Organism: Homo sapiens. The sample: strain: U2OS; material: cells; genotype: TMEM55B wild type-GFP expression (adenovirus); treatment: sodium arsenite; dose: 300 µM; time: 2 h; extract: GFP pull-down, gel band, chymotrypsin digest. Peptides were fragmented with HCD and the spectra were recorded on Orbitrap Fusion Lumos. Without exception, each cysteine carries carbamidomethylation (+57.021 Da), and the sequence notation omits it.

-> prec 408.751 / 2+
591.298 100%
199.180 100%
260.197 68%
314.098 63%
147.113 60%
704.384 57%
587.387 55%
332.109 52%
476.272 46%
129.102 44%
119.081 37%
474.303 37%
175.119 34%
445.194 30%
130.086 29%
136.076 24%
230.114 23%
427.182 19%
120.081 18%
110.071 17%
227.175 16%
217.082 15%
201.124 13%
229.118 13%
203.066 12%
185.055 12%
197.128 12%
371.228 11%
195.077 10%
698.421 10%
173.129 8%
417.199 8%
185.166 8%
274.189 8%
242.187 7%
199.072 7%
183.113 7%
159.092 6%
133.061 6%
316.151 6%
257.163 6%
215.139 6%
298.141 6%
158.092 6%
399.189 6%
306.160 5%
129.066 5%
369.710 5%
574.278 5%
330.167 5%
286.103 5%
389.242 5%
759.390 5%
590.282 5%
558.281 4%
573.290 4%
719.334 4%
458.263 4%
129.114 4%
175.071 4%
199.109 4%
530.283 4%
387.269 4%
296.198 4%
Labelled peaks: 587.387 y5, 474.303 y4, 175.119 y1, 230.114 b2, 698.421 y6-NH3, 274.189 y2, 257.163 y2-NH3, 158.092 y1-NH3, 129.114 imm(R), 387.269 y3
Rank 1: TQISLVR, 90%
PTMs: none; Calculated mass: 815.4865 Da; Share of listed intensity explained: 15%; Backbone bonds with an ion: 5 of 6; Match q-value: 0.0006; From protein: DNA-directed RNA polymerase II subunit RPB2 (POLR2B, P30876); Position in protein: 1144-1150; Organism: Homo sapiens; Residues the ladder does not order: T1-Q2